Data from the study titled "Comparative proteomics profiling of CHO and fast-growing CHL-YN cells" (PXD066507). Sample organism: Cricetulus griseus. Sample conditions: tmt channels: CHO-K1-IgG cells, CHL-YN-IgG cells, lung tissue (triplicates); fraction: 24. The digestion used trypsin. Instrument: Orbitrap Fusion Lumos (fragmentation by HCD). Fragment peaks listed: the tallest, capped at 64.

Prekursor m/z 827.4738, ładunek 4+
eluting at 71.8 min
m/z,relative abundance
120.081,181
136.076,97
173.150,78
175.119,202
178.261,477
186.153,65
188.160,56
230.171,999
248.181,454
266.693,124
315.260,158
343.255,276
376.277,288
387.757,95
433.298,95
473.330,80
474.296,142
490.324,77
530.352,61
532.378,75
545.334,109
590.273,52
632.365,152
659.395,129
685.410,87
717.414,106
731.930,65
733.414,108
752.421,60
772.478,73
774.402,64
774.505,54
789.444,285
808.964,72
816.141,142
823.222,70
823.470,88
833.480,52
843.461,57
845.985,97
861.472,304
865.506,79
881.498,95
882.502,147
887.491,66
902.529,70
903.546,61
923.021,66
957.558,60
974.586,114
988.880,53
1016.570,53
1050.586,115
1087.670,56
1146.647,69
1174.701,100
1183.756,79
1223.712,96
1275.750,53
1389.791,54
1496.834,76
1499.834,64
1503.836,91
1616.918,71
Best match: (+229.16)-LMASTQPFK(+229.16)DIINNTSLAELEK(+229.16)R
Certainty: secure
Other contenders: none
Mods: a TMT 6/10/11-plex tag on the N-terminus, a TMT 6/10/11-plex tag on K9 and a TMT 6/10/11-plex tag on K22
Molecular formula: C138[13C]12H251N34[15N]3O43S
Intensity explained: 64%
Cleavages seen: 19 of 22
Source protein: Poly(A)-specific ribonuclease PARN (Parn, A0A9J7GF52)
Stretches of unproven order: P7-K9, L20-E21
Fragment matches: {"immonium F": 120.081, "y1": 175.119, "intact tag": 230.171, "y2++": 266.693, "a1": 315.260, "b1": 343.255, "y4++": 387.757, "b2": 474.296, "y2": 532.378, "b3": 545.334, "b4": 632.365, "int. PFK(+229.16)D": 717.414, "b9++": 731.930, "b5": 733.414, "y11++": 752.421, "y4": 774.505, "b10++": 789.444, "y12++": 808.964, "y17+++": 816.141, "precursor-NH3++++": 823.222, "precursor-NH3++++ iso1": 823.470, "a6": 833.480, "b6-H2O": 843.461, "b11++": 845.985, "b6": 861.472, "y13++": 865.506, "b12++": 902.529, "y5": 903.546, "y14++": 923.021, "y6-NH3": 957.558, "y6": 974.586, "y22+++": 988.880, "b14++": 1016.570, "y7": 1087.670, "y8": 1174.701, "y17++": 1223.712, "y9": 1275.750, "y10": 1389.791, "y11": 1503.836, "y12": 1616.918}